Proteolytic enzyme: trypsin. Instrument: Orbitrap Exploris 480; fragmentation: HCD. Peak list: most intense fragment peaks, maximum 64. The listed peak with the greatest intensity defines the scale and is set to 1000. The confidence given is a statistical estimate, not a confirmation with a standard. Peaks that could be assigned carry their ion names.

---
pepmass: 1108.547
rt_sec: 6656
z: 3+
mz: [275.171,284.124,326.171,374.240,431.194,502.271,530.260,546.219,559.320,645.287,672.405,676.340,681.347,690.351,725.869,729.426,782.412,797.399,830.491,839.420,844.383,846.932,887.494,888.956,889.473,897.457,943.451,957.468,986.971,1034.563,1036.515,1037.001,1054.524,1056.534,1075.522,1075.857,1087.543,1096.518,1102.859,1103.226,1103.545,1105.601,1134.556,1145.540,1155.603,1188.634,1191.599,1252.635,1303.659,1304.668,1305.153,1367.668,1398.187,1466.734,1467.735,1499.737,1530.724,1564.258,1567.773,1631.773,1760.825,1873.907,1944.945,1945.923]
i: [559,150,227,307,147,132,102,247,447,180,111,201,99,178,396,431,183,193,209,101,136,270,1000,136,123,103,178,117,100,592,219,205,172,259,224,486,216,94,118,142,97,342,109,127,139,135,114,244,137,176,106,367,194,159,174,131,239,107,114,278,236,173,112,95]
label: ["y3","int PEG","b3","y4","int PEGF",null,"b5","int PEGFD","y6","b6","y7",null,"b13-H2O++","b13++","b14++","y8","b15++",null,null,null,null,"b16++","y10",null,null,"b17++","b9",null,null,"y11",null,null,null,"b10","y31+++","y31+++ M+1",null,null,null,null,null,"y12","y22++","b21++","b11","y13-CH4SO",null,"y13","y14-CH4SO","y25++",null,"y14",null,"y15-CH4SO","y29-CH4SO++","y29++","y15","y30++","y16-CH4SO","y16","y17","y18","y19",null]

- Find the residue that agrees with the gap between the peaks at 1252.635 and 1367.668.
  The gap is 115.033, which matches aspartate (D), residue mass 115.027.

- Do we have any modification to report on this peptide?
  Yes. To be listed: oxidation on M20.

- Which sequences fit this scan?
  VPEGFDANLIVSHALETYDM(+15.99)AFGTGLGQVAGK
Certainty: 99%
Alternatives: nothing close